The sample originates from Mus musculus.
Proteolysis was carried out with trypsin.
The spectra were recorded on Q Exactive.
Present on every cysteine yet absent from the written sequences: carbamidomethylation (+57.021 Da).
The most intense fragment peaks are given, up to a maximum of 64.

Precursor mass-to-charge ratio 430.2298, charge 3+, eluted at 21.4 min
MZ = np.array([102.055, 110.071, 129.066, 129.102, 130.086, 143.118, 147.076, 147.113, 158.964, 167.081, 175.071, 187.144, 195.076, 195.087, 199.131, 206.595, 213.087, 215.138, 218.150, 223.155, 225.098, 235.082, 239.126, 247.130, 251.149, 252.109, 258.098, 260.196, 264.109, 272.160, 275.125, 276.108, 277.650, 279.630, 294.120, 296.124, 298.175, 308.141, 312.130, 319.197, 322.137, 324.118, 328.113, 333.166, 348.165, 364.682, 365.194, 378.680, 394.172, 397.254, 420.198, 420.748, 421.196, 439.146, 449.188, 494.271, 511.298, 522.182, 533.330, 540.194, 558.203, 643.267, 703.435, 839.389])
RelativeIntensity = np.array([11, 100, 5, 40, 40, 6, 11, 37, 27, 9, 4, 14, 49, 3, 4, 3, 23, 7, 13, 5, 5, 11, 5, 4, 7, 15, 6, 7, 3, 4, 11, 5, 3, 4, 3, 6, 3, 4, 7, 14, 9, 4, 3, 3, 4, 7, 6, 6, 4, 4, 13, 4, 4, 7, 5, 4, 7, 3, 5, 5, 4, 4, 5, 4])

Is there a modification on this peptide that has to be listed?
No.

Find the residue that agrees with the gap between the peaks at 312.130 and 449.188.
The residue matching the gap of 137.058 is histidine (H), residue mass 137.059.

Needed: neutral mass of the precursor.
Evaluating 3 × (m/z − 1.00728) gives 1287.668 Da.

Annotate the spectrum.
* 110.071 = immonium H
* 130.086 = y1-NH3
* 129.102 = y1-H2O
* 147.113 = y1
* 319.197 = y3
* 187.144 = int(LT-CO)
* 420.198 = b8-H2O²⁺
* 218.150 = y2
* 275.125 = int(HH)
* 147.076 = a2
* 322.137 = b6²⁺
* 215.138 = int(LT)
* 312.130 = b3
* 378.680 = b7²⁺
* 225.098 = b4²⁺
* 703.435 = y7
* 533.330 = y5
* 449.188 = b4
* 420.748 = y8²⁺
* 421.196 = a4
* 839.389 = b8-H2O
* 175.071 = b2
* 272.160 = int(GLT)
* 247.130 = int(HH-CO)
* 643.267 = b6
* 195.087 = int(HG)
* 294.120 = b3-H2O

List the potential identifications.
SSHHHGLTITAK [0.99]

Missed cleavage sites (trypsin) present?
The peptide contains none.

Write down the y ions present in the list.
y1, y2, y3, y5, y7 and y8.

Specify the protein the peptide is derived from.
Protein AMBP (Ambp, Q07456), residues 137 to 148.

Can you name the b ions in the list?
b2, b3, b4, b6 and b7.